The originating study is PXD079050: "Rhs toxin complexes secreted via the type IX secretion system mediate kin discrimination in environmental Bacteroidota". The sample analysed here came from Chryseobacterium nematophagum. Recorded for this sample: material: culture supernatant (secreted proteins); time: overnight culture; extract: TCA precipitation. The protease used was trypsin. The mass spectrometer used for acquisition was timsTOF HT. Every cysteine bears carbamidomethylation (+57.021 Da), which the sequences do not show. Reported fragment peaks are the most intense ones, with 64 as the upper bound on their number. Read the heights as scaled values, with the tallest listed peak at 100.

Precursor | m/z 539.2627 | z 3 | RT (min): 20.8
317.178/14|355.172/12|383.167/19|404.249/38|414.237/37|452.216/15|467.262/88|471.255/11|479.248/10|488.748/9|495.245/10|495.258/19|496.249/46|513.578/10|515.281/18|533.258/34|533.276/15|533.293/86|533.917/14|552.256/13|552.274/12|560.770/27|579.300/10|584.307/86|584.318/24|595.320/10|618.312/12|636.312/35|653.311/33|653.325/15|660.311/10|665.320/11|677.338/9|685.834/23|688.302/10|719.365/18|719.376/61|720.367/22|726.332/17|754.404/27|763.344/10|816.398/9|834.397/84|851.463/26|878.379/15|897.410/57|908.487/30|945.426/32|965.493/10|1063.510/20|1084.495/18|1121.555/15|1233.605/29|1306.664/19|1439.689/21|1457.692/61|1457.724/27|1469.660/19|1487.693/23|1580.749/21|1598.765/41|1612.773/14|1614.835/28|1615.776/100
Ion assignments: 404.25 y3; 533.29 y4; 719.38 y5; 834.40 y6; 1063.51 y8; 560.77 y9(2+); 1233.61 y10; 685.83 y11(2+); 1457.69 y12; 383.17 b4; 496.25 b5; 897.41 b9; 1469.66 b13; 515.28 y4-H2O; 816.40 y6-H2O; 945.43 y7-NH3; 552.26 y9-NH3(2+); 1439.69 y12-H2O; 636.31 b7-H2O; 726.33 b13-H2O(2+); 355.17 a4; 533.26 precursor-H2O(3+); 1615.78 precursor
Best hit: GTSHLGTQDWEKEK
Match probability: 50%
Runners-up: GTSHIGTQDWEKEK, 50%
The I/L forms fit the peaks equally well.